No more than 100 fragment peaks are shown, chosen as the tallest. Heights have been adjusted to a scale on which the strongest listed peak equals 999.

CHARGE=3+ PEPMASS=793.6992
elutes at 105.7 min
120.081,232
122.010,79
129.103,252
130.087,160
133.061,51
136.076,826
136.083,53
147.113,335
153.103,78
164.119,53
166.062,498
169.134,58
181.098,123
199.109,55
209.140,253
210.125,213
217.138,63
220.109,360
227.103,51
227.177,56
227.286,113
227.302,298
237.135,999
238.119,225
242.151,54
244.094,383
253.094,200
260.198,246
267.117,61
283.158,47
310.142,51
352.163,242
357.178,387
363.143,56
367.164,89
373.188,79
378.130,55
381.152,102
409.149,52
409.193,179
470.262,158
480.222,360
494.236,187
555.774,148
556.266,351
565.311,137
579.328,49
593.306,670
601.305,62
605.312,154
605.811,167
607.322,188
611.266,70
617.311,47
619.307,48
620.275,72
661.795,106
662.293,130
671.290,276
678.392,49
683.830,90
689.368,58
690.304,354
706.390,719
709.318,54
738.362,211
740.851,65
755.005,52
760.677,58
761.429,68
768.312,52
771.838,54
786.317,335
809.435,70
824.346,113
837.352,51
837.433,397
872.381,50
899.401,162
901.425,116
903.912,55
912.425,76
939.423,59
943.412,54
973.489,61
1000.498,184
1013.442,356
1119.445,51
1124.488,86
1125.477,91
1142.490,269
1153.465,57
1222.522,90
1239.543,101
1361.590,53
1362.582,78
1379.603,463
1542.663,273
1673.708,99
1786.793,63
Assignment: VHDQILMYGT[-18.0106]PENLDDFC[+45.9877]LK
How sure: highly likely, 90%
PTMs: dehydration on T10 and methylthio (MMTS) blocking on C18 | Error: +0.5 ppm | Bonds covered: 19 of 19 | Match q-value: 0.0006 | Measured neutral mass: 2378.076 Da | Order not shown by the fragments: none
Labelled peaks: y1 at 147.113 | y2 at 260.198 | y3 at 409.193 | y4 at 556.266 | y5 at 671.290 | y6 at 786.317 | y7 at 899.401 | y8 at 1013.442 | y9 at 1142.490 | y10 at 1239.543 | y10^2+ at 620.275 | y11^2+ at 661.795 | y12 at 1379.603 | y12^2+ at 690.304 | y13 at 1542.663 | y13^2+ at 771.838 | y14 at 1673.708 | y14^2+ at 837.352 | y15 at 1786.793 | y19^3+ at 760.677 | b2 at 237.135 | b3 at 352.163 | b4 at 480.222 | b5 at 593.306 | b6 at 706.390 | b7 at 837.433 | b8 at 1000.498 | b11^2+ at 619.307 | b12^2+ at 683.830 | b13^2+ at 740.851 | b16^2+ at 912.425 | y1-H2O at 129.103 | y1-NH3 at 130.087 | y6-H2O at 768.312 | y9-H2O at 1124.488 | y10-NH3 at 1222.522 | y10-H2O^2+ at 611.266 | y12-H2O at 1361.590 | y12-NH3 at 1362.582 | b6-NH3 at 689.368 | b16-NH3^2+ at 903.912 | a2 at 209.140 | a5 at 565.311 | a6 at 678.392 | a7 at 809.435 | internal-T[-18.0106]P-CO at 153.103 | internal-T[-18.0106]P at 181.098 | internal-PE-CO at 199.109 | internal-GT[-18.0106]P-H2O at 220.109 | internal-PE at 227.103 | internal-IL at 227.177 | internal-GT[-18.0106]P at 238.119 | internal-QI at 242.151 | internal-DQ at 244.094 | internal-HD at 253.094 | internal-T[-18.0106]PE at 310.142 | internal-DQI at 357.178 | internal-GT[-18.0106]PE at 367.164 | internal-DDF at 378.130 | internal-HDQ at 381.152 | internal-DQIL at 470.262 | internal-HDQI at 494.236 | F immonium at 120.081 | Y immonium at 136.076 | y11^2+ 13C at 662.293

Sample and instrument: Sampled organism(s): Arabidopsis thaliana. Recorded for this sample: strain: Col-0; material: seedlings, 7-day-old; extract: streptavidin pull-down of biotinylated proteins, on-bead trypsin digest. The proteins were cleaved with trypsin. Instrument = Orbitrap Exploris 480; fragmentation = HCD.